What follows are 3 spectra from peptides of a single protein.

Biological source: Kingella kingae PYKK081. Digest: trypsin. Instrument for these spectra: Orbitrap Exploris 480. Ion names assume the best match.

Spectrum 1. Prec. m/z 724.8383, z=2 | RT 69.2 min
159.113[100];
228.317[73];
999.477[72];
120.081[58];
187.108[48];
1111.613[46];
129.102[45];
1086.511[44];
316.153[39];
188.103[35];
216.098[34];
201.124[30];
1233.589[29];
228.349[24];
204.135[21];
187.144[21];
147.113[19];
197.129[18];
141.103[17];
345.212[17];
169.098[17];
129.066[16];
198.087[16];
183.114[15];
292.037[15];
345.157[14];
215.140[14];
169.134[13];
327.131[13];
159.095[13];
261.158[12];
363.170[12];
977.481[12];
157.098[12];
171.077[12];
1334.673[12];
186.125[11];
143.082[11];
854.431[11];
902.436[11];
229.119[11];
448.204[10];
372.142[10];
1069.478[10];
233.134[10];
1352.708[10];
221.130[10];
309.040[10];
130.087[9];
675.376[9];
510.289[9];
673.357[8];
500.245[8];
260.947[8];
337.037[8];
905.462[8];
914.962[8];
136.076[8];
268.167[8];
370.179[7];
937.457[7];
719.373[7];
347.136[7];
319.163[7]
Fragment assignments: y1 +K at 147.11, y4 +SYL at 510.29, y5 +Y at 673.36, y7 +ND at 902.44, y8 +P at 999.48, y8(2+) at 500.25, y9 +S at 1086.51, y10 +F at 1233.59, b2 +NT at 216.10, b3 +F at 363.17, y1-18 at 129.10, y1-17 at 130.09, y9-17 at 1069.48, b2-18 at 198.09, b3-18 at 345.16, a2 at 188.10, int. PND at 327.13, imm(F) at 120.08, imm(Y) at 136.08
Potential peptides:
#1 NTFSPNDYSYLK (confidence 99%)

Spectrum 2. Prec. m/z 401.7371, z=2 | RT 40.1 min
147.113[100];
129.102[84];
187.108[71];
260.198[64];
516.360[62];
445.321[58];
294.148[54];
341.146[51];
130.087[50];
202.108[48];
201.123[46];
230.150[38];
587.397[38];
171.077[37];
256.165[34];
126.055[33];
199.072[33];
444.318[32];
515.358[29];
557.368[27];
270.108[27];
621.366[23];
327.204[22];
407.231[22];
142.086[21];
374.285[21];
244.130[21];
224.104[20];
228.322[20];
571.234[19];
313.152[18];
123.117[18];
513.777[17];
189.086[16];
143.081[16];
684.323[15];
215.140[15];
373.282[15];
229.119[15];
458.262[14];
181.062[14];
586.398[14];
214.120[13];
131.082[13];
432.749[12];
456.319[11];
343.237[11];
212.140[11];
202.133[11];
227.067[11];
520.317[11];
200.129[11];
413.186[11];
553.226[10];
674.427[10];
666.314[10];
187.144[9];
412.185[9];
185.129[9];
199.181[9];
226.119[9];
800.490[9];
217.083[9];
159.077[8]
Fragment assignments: y1 +K at 147.11, y2 +I at 260.20, y3 +L at 373.28, y4 +A at 444.32, y5 +A at 515.36, y6 +A at 586.40, b2 +ES at 217.08, y1-18 at 129.10, y1-17 at 130.09, b2-18 at 199.07, b3-18 at 270.11, b4-18 at 341.15, b5-18 at 412.19, a2 at 189.09, int. AAA at 214.12, int. AAL at 256.17, int. AAAL at 327.20
Potential peptides:
#1 ESAAALIK (confidence 99%)

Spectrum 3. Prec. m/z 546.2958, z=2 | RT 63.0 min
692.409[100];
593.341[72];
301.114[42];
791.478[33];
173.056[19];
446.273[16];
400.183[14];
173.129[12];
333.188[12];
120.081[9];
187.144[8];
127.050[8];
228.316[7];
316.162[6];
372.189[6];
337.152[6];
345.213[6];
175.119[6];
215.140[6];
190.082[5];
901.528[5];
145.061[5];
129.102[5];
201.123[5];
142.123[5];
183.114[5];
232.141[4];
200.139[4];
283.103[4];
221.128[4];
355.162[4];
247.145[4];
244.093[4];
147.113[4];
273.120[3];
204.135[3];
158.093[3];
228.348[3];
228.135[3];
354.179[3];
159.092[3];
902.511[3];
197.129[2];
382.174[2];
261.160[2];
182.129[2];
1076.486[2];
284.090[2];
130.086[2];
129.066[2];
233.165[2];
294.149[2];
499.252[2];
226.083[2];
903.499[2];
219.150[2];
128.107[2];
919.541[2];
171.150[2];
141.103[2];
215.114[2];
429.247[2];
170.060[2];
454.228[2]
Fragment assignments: y1 +R at 175.12, y2 +G at 232.14, y3 +T at 333.19, y4 +I at 446.27, y5 +F at 593.34, y6 +V at 692.41, y7 +V at 791.48, y8 +Q at 919.54, b2 +GD at 173.06, b3 +Q at 301.11, b4 +V at 400.18, b5 +V at 499.25, y1-17 at 158.09, y2-17 at 215.11, y3-17 at 316.16, y4-17 at 429.25, y8-18 at 901.53, y8-17 at 902.51, b3-18 at 283.10, b3-17 at 284.09, b4-18 at 382.17, a2 at 145.06, a3 at 273.12, a4 at 372.19, int. IT-28 at 187.14, int. IT-18 at 197.13, int. QV-28 at 200.14, int. IT at 215.14, int. VF-28 at 219.15, int. QV at 228.14, int. FI-28 at 233.17, int. DQ at 244.09, int. VF at 247.15, int. FI at 261.16, imm(F) at 120.08
Potential peptides:
#1 GDQVVFITGR (confidence 99%)

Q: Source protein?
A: Class B acid phosphatase (aphA, A0AAX2J241).

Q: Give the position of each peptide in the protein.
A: NTFSPNDYSYLK (85-96), ESAAALIK (116-123), GDQVVFITGR (129-138).

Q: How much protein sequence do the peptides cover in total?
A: The peptides include 30 of the 243 residues of the protein (12%).